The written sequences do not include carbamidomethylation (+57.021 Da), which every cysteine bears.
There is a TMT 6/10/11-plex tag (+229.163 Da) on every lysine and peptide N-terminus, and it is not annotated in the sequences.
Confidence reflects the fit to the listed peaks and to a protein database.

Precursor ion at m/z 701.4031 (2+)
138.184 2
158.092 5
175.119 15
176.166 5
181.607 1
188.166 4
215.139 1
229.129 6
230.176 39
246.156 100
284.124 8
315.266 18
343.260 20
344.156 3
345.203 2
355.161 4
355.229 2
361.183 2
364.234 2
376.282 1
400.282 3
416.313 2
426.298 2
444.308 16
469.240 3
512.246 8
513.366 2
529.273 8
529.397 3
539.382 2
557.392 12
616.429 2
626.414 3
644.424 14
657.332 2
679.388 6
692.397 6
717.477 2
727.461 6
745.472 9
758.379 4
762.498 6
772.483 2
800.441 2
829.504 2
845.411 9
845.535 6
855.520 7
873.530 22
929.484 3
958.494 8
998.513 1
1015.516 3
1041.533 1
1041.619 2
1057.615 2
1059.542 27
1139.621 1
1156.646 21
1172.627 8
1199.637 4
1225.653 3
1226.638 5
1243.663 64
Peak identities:
175.12	y1
246.16	y2
361.18	y3
529.27	y5
657.33	y6
758.38	y7
845.41	y8
958.49	y9
1059.54	y10
644.42	b4
745.47	b5
873.53	b6
1041.62	b8
1156.65	b9
158.09	y1-17
229.13	y2-17
344.16	y3-17
512.25	y5-17
1041.53	y10-18
626.41	b4-18
727.46	b5-18
855.52	b6-18
1139.62	b9-17
845.54	a6
692.40	prec-18^2+
215.14	internal TL
284.12	internal PAD
355.16	internal PADA
Candidates, best first:
  ITLSTQPADAR (very high)
Modifications: only the fixed ones; Formula: C57[13C]4H105N16[15N]O20; Theoretical neutral mass: 1400.7826 Da; Precursor error: +6.4 ppm; Bonds covered: 9 of 10; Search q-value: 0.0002; Protein: Peptidase B (pepB, P58473); Location: 7-17; Taxon: Escherichia coli; Residues the ladder does not order: P7-A8

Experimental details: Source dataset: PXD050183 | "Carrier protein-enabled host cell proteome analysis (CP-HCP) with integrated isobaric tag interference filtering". The biological material was derived from Escherichia coli. Experimental condition: strain: DH5-alpha; material: cell lysate digest; medium: LB broth. Proteins were cut into peptides with trypsin. Fragmentation by HCD; spectra measured on Orbitrap Fusion.